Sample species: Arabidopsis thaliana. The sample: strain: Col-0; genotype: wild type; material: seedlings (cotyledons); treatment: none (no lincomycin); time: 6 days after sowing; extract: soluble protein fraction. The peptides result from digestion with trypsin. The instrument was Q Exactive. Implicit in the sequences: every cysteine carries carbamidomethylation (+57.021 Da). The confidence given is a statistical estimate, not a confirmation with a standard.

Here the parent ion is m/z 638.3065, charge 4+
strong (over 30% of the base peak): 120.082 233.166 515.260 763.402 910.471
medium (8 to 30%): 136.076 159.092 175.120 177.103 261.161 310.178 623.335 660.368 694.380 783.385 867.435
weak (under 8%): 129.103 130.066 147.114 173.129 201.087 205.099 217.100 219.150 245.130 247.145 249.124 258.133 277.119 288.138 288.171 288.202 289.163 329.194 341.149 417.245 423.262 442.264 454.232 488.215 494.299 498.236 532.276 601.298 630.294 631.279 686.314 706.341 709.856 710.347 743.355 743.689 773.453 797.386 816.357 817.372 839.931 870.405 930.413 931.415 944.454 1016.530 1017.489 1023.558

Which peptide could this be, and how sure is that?
1. GFTQDDAHIFCLEDQIKDEIR: 0.99

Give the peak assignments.
immonium F at 120.082; a(2) at 177.103; y(5) at 660.368; y(1) at 175.120; y(12)^2 at 783.385; y(2) at 288.202; y(4) at 532.276; y(6) at 773.453; b(2) at 205.099; y(11)^2 at 709.856; y(17)^3 at 706.341; b(3)-H2O at 288.138; y(8) at 1016.530; y(13)^2 at 839.931; b(14)-H2O^2 at 816.357; y(3) at 417.245

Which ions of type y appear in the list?
y1, y2, y3, y4, y5, y6, y8, y11, y12, y13 and y17.

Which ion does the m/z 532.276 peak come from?
The m/z 532.276 peak is y(4), meaning the last 4 residues (DEIR), charge 1+.